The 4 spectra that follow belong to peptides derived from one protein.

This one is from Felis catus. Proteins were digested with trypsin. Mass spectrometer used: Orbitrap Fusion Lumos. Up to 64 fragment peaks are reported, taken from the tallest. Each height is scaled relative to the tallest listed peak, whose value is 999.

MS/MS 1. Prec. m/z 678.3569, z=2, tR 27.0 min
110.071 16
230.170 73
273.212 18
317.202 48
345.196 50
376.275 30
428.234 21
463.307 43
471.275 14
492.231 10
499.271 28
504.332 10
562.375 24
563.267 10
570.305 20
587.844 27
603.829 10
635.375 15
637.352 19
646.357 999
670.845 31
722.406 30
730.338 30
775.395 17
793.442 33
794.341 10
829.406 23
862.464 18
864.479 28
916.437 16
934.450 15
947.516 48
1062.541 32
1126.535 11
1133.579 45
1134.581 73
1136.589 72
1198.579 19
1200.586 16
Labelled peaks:
  376.275 y1 +K(+229.16)
  463.307 y2 +S
  562.375 y3 +V
  722.406 y4 +C(+57.02)
  793.442 y5 +A
  864.479 y6 +A
  345.196 b1 +(+229.16)-D
  492.231 b2 +M(+15.99)
  563.267 b3 +A
  794.341 b5 +AC(+57.02)
  947.516 y7-CH4SO
  428.234 b2-CH4SO
  499.271 b3-CH4SO
  570.305 b4-CH4SO
  730.338 b5-CH4SO
  829.406 b6-CH4SO
  916.437 b7-CH4SO
  317.202 a1
  646.357 p-CH4SO(2+)
  230.170 whole tag
Ranking:
#1 (+229.16)-DM(+15.99)AAC(+57.02)VSK(+229.16) | very strong, 99%

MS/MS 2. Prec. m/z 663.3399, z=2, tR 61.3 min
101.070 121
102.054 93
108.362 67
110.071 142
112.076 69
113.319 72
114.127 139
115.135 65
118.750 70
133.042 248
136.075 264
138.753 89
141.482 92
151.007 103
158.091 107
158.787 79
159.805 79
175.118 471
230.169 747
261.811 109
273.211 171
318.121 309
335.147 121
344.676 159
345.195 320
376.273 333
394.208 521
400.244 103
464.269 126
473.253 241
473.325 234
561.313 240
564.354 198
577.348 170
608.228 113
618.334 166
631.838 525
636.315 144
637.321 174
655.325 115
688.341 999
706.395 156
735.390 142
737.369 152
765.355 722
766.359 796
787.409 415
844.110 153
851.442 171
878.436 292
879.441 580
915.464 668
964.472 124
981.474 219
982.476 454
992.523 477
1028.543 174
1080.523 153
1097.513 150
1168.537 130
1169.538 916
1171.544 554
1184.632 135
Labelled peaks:
  175.118 y1 +R
  335.147 y2 +C(+57.02)
  561.313 y4 +LL
  981.474 y7 +QYE
  345.195 b1 +(+229.16)-D
  473.253 b2 +Q
  636.315 b3 +Y
  765.355 b4 +E
  878.436 b5 +L
  158.091 y1-NH3
  318.121 y2-NH3
  101.070 imm. Q
  102.054 imm. E
  133.042 imm. C(cam)
  136.075 imm. Y
  230.169 whole tag
Ranking:
#1 (+229.16)-DQYELLC(+57.02)R | very strong, 99%

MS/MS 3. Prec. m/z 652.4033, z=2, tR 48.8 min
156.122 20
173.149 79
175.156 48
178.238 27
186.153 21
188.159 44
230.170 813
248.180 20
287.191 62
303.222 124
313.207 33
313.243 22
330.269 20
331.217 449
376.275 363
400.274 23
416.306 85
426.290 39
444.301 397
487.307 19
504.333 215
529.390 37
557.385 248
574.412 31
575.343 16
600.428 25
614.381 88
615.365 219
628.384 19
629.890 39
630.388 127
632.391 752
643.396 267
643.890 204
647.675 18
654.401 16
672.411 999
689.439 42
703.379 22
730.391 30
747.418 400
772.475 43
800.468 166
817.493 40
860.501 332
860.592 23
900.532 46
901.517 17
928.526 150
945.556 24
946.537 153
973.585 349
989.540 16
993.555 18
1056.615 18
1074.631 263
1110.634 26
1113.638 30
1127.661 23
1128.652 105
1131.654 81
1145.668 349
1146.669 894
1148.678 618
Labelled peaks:
  376.275 y1 +K(+229.16)
  504.333 y2 +Q
  632.391 y3 +Q
  747.418 y4 +D
  860.501 y5 +L
  973.585 y6 +L
  331.217 b1 +(+229.16)-T
  444.301 b2 +L
  557.385 b3 +L
  672.411 b4 +D
  800.468 b5 +Q
  928.526 b6 +Q
  614.381 y3-H2O
  615.365 y3-NH3
  730.391 y4-NH3
  426.290 b2-H2O
  654.401 b4-H2O
  303.222 a1
  416.306 a2
  529.390 a3
  772.475 a5
  900.532 a6
  643.396 p-H2O(2+)
  643.890 p-NH3(2+)
  230.170 whole tag
Ranking:
#1 (+229.16)-TLLDQQK(+229.16) | very strong, 99%

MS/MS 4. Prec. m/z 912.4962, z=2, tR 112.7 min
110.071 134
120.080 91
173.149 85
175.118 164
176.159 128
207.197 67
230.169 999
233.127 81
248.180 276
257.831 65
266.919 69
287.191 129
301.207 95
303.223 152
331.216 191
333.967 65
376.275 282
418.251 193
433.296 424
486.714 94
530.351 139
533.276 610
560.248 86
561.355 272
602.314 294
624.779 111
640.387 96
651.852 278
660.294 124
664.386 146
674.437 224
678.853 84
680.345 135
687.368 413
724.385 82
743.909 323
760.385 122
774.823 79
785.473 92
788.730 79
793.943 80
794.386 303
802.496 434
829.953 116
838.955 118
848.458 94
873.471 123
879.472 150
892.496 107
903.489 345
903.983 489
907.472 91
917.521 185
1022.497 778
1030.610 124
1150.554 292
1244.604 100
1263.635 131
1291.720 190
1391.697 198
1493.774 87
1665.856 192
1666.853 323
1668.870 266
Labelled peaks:
  376.275 y1 +K(+229.16)
  433.296 y2 +G
  561.355 y3 +Q
  674.437 y4 +L
  802.496 y5 +Q
  917.521 y6 +D
  1030.610 y7 +L
  1291.720 y9 +FN
  1493.774 y11 +SD
  331.216 b1 +(+229.16)-T
  418.251 b2 +S
  533.276 b3 +D
  680.345 b4 +F
  794.386 b5 +N
  907.472 b6 +L
  1022.497 b7 +D
  1150.554 b8 +Q
  1263.635 b9 +L
  1391.697 b10 +Q
  785.473 y5-NH3
  303.223 a1
  879.472 a6
  903.489 p-H2O(2+)
  903.983 p-NH3(2+)
  120.080 imm. F
  230.169 whole tag
Ranking:
#1 (+229.16)-TSDFNLDQLQGK(+229.16) | very strong, 99%

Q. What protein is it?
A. Serotransferrin (TF, A0ABI7XZV6).

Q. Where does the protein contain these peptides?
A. TSDFNLDQLQGK (123-134), DQYELLCR (245-252), DMAACVSK (621-628), TLLDQQK (629-635).

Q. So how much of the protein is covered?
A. 35 of 708 residues covered (5%).